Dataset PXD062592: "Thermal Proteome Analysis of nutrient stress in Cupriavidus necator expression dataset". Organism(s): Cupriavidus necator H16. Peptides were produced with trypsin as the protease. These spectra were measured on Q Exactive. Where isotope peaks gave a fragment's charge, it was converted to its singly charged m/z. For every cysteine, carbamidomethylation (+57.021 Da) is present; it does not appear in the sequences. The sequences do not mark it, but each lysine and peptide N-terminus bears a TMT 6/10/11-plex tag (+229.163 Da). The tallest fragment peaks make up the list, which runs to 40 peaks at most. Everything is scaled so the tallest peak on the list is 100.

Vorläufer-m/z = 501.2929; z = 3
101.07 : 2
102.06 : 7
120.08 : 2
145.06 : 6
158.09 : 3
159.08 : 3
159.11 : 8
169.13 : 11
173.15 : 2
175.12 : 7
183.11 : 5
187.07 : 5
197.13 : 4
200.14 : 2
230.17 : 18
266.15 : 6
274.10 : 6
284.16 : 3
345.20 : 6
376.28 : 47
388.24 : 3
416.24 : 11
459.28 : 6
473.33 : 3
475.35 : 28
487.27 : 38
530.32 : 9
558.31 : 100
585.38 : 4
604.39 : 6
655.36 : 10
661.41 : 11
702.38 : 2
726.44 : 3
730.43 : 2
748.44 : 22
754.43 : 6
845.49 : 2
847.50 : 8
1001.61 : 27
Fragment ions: 376.28 y(1) +K | 475.35 y(2) +V | 604.39 y(3) +E | 661.41 y(4) +G | 748.44 y(5) +S | 345.20 b(1) +D | 416.24 b(2) +A | 487.27 b(3) +A | 558.31 b(4) +A | 655.36 b(5) +P | 754.43 b(6) +V | 730.43 y(5)-H2O | 388.24 a(2) | 459.28 a(3) | 530.32 a(4) | 726.44 a(6) | 145.06 internal-SG | 159.08 internal-GE-CO | 169.13 internal-PV-CO | 187.07 internal-GE | 197.13 internal-PV | 266.15 internal-PVS-H2O | 274.10 internal-SGE | 284.16 internal-PVS | 102.06 immonium E | 230.17 cleaved tag
Top hit: DAAAPVSGEVK
How sure: almost certain
Mods: only the fixed ones
Error: +1.0 ppm
Cleavages seen: 10 of 10
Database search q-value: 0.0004
Source protein: DUF883 domain-containing protein (H16_A0157, Q0KFB2)
Taxon: Cupriavidus necator
Residues whose order the peaks leave open: none